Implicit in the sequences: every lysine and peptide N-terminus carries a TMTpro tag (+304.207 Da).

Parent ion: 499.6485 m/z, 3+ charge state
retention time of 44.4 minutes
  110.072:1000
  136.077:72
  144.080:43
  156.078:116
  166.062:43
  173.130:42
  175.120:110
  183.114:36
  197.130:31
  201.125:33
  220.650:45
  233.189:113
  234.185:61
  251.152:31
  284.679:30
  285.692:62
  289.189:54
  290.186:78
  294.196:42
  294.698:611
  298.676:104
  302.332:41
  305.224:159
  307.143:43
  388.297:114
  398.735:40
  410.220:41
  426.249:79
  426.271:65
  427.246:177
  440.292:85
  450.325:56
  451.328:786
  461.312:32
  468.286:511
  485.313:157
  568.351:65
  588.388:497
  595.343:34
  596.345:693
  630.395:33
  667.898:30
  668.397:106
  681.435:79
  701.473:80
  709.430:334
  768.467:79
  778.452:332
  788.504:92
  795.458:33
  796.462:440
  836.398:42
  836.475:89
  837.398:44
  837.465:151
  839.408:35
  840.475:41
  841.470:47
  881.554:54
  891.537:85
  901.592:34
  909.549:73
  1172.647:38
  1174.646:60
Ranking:
  YQLSIHK: 99%
Intensity explained: 69% | Bonds covered: 6 of 6 | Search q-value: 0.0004 | Source protein: Sodium/potassium-transporting ATPase subunit alpha-1 (Atp1a1, Q8VDN2) | Precursor neutral mass: 1495.924 Da | Residues the ladder does not order: none
Fragment matches:
| m/z | ion |
|---|---|
| 110.072 | immonium H |
| 451.328 | y(1)+ |
| 596.345 | b(2)+ |
| 294.698 | y(2)++ |
| 468.286 | b(1)+ |
| 588.388 | y(2)+ |
| 796.462 | b(4)+ |
| 709.430 | b(3)+ |
| 778.452 | b(4)-H2O+ |
| 788.504 | y(4)+ |
| 891.537 | b(5)-H2O+ |
| 440.292 | a(1)+ |
| 701.473 | y(3)+ |
| 768.467 | a(4)+ |
| 681.435 | a(3)+ |
| 909.549 | b(5)+ |
| 136.077 | immonium Y |
| 568.351 | a(2)+ |
| 881.554 | a(5)+ |
| 173.130 | internal LS-CO |
| 183.114 | internal LS-H2O |
| 901.592 | y(5)+ |
| 201.125 | internal LS |
| 251.152 | internal IH |

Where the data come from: The biological source of the sample is Mus musculus. Conditions of this sample: material: whole brain. Protein digestion was performed with trypsin. For these measurements the instrument was Q Exactive HF-X and fragmentation was done by HCD.